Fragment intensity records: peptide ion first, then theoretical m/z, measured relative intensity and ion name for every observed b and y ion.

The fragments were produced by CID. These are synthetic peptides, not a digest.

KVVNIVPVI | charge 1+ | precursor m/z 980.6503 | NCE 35
653.434 <100.0> b6
849.556 <22.0> b8
554.366 <11.0> b5
327.239 <9.0> b3
654.419 <3.0> y6
328.223 <2.0> y3
441.282 <2.0> b4
540.376 <2.0> y5
750.487 <2.0> b7

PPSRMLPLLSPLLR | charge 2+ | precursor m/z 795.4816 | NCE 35
908.593 <100.0> y8
1152.717 <56.7> y10
746.955 <37.8> y13^2
698.456 <35.1> y6
1021.677 <35.1> y9
1415.844 <35.1> b13
1005.591 <32.4> b9
682.370 <27.0> b6
1092.623 <24.3> b10
438.246 <18.9> b4
498.340 <16.2> y4
654.913 <16.2> y11^2
585.372 <13.5> y5
595.342 <13.5> b11^2
892.507 <13.5> b8
1302.760 <13.5> b12
569.286 <10.8> b5
651.884 <10.8> b12^2
708.426 <8.1> b13^2
779.423 <8.1> b7
446.757 <5.4> b8^2
454.800 <5.4> y8^2
503.299 <5.4> b9^2
546.815 <5.4> b10^2
811.540 <5.4> y7
288.203 <2.7> y2
401.287 <2.7> y3

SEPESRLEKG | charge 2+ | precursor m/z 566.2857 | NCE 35
458.248 <100.0> y8^2
915.489 <19.0> y8
928.437 <8.0> b8
689.394 <5.0> y6
217.082 <4.0> b2
204.134 <2.0> y2
528.770 <2.0> b9^2
818.437 <2.0> y7
799.394 <1.0> b7

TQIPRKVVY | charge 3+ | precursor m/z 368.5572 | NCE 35
437.779 <100.0> y7^2
362.727 <69.0> b6^2
343.198 <61.0> b3
501.808 <55.0> y8^2
230.114 <24.0> b2
381.237 <16.0> y6^2
182.081 <11.0> y1
461.795 <6.0> b8^2
281.150 <2.0> y2
412.261 <2.0> b7^2

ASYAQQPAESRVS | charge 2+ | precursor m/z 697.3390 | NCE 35
745.384 <100.0> y7
649.294 <39.0> b6
746.347 <33.0> b7
644.818 <32.0> b12^2
873.442 <24.0> y8
448.251 <22.0> y4
595.283 <21.0> b11^2
946.427 <15.0> b9
1001.501 <12.0> y9
521.235 <11.0> b5
618.304 <10.0> y11^2
393.177 <7.0> b4
577.294 <7.0> y5
1072.538 <7.0> y10
361.219 <4.0> y3
536.773 <4.0> y10^2
648.331 <4.0> y6
661.820 <4.0> y12^2
817.384 <4.0> b8
1033.458 <4.0> b10
322.140 <3.0> b3
1189.560 <3.0> b11
501.254 <2.0> y9^2

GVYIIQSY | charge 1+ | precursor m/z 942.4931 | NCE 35
761.419 <100.0> b7
546.329 <72.0> b5
433.245 <53.0> b4
674.387 <46.0> b6
320.160 <19.0> b3
786.403 <14.0> y6
510.256 <13.0> y4
623.340 <8.0> y5
397.172 <7.0> y3

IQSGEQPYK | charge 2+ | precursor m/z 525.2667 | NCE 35
808.384 <100.0> y7
468.725 <31.0> y8^2
242.150 <30.0> b2
515.246 <23.0> b5
407.229 <11.0> y3
721.352 <11.0> y6
903.421 <9.0> b8
643.305 <6.0> b6
329.182 <5.0> b3
535.287 <4.0> y4
936.442 <4.0> y8
664.330 <2.0> y5
310.176 <1.0> y2
386.203 <1.0> b4
740.357 <1.0> b7

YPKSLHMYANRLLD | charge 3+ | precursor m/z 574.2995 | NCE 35
730.888 <100.0> y12^2
779.414 <91.9> y13^2
864.457 <81.1> y7
701.394 <79.7> y6
429.221 <73.0> b7^2
510.752 <51.3> b8^2
726.393 <50.0> b6
363.700 <44.6> b6^2
737.885 <44.6> b12^2
995.498 <31.1> y8
630.357 <29.7> y5
794.427 <25.7> b13^2
498.253 <23.0> y8^2
546.271 <20.3> b9^2
666.840 <14.9> y11^2
681.343 <10.8> b11^2
261.123 <9.5> b2
432.732 <6.8> y7^2
476.250 <6.8> b4
857.434 <6.8> b7
516.314 <5.4> y4
566.782 <5.4> y9^2
623.324 <5.4> y10^2
247.129 <4.1> y2
295.171 <4.1> b5^2
389.218 <4.1> b3
258.661 <2.7> y4^2
589.334 <2.7> b5
603.292 <2.7> b10^2
351.201 <1.4> y6^2

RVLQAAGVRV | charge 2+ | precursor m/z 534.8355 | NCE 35
476.296 <100.0> b9^2
501.314 <27.3> y5
696.415 <27.3> b7
795.484 <27.3> b8
639.394 <18.2> b6
813.494 <18.2> y8
912.562 <18.2> y9
497.319 <9.1> b4

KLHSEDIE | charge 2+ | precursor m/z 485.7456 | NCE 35
412.219 <100.0> b7^2
823.431 <39.5> b7
710.347 <22.2> b6
379.245 <16.1> b3
148.060 <9.9> y1
261.145 <9.9> y2
355.677 <9.9> b6^2
592.246 <9.9> y5
365.156 <6.2> y6^2
729.305 <6.2> y6
242.186 <4.9> b2
376.171 <3.7> y3
466.277 <3.7> b4
595.320 <3.7> b5
842.389 <3.7> y7
505.214 <1.2> y4

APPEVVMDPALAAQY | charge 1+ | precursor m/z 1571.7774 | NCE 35
1390.703 <100.0> b14
1191.608 <95.0> b12
733.388 <85.0> y7
1262.645 <72.0> b13
1120.571 <67.0> b11
839.397 <55.0> b8
1403.688 <23.0> y13
1007.487 <21.0> b10
724.370 <12.0> b7
1500.740 <11.0> y14
848.415 <9.0> y8
494.261 <8.0> b5
979.455 <8.0> y9
593.329 <7.0> b6
1078.524 <7.0> y10
565.298 <5.0> y5
936.450 <5.0> b9
1177.592 <3.0> y11
636.335 <1.0> y6